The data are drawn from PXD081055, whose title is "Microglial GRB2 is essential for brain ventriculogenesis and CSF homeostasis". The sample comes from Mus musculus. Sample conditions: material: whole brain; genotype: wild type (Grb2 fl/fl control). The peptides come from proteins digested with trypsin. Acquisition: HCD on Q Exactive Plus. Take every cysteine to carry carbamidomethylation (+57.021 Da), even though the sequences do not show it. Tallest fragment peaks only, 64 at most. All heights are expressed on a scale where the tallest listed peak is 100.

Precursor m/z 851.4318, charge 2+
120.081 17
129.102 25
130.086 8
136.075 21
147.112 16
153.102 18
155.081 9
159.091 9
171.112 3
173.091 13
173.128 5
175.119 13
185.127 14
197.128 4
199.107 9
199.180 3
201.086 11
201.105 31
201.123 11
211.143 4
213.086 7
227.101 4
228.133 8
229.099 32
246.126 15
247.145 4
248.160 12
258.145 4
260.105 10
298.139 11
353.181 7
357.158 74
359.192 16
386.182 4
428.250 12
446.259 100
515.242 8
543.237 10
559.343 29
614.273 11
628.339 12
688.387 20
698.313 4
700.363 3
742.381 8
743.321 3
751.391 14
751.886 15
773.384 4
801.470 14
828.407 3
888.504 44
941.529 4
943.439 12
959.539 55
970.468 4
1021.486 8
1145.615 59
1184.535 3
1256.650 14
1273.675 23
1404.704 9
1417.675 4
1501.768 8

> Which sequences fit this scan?
AEPMQWASLELPTTK
Certainty: near certain

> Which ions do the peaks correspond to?
446.259 = y4; 357.158 = internal PMQ; 1145.615 = y10; 959.539 = y9; 888.504 = y8; 229.099 = internal PM; 201.105 = internal PM-CO; 559.343 = y5; 129.102 = y1-H2O; 1273.675 = y11; 688.387 = y6; 147.112 = y1; 801.470 = y7; 751.391 = y13++; 1256.650 = y11-NH3; 173.091 = a2; 628.339 = y11-H2O++; 248.160 = y2; 428.250 = y4-H2O; 614.273 = internal PMQWA; 298.139 = b3; 201.086 = b2; 201.123 = internal SL; 260.105 = internal MQ; 543.237 = internal PMQW; 159.091 = imm(W); 199.107 = internal PT; 1404.704 = y12; 130.086 = y1-NH3; 1501.768 = y13; 742.381 = y13-H2O++; 173.128 = internal SL-CO; 211.143 = internal LP; 227.101 = internal EP; 386.182 = internal QWA; 941.529 = y9-H2O; 171.112 = internal PT-CO; 743.321 = b6